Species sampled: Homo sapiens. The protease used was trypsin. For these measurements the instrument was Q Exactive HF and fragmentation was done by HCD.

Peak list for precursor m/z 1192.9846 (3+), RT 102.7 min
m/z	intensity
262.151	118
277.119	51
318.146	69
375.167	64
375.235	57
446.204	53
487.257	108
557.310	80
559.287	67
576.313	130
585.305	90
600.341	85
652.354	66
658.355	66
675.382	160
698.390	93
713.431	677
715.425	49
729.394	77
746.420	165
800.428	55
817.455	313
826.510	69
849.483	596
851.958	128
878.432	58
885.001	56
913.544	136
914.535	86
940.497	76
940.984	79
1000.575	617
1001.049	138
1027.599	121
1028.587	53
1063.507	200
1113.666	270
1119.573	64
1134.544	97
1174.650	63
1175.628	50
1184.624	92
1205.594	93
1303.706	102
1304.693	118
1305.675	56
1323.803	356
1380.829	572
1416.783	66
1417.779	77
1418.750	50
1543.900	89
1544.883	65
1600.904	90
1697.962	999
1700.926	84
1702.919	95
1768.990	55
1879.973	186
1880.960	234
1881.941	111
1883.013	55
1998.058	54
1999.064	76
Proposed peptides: {"NYK(cam)LVAAPLFELYDNAPGYGPIISSLPQLLSR": "40%", "(cam)-NYKLVAAPLFELYDNAPGYGPIISSLPQLLSR": "30%"}
Same sequence; the site is what is uncertain.
Observed mass: 3575.932 Da
Peak identities for the first candidate:
y2: 262.151
y3: 375.235
y6: 713.431
y7: 826.510
y8: 913.544
y9: 1000.575
y10: 1113.666
y12: 1323.803
y13: 1380.829
y14: 1543.900
y15: 1600.904
y16: 1697.962
y16^2: 849.483
y17: 1768.990
y17^2: 885.001
y18: 1883.013
y19: 1998.058
b4: 576.313
b5: 675.382
b6: 746.420
b7: 817.455
b9: 1027.599
b10: 1174.650
b11: 1303.706
b11^2: 652.354
b12: 1416.783
b16: 1879.973
b16^2: 940.497
b3-17: 446.204
b4-17: 559.287
b5-17: 658.355
b6-17: 729.394
b7-17: 800.428
int. FE: 277.119
int. PGY: 318.146
int. PGYG: 375.167
int. PLFE: 487.257
int. PGYGPI: 585.305
int. PLFEL: 600.341
b12 isotope: 1417.779
y19 isotope: 1999.064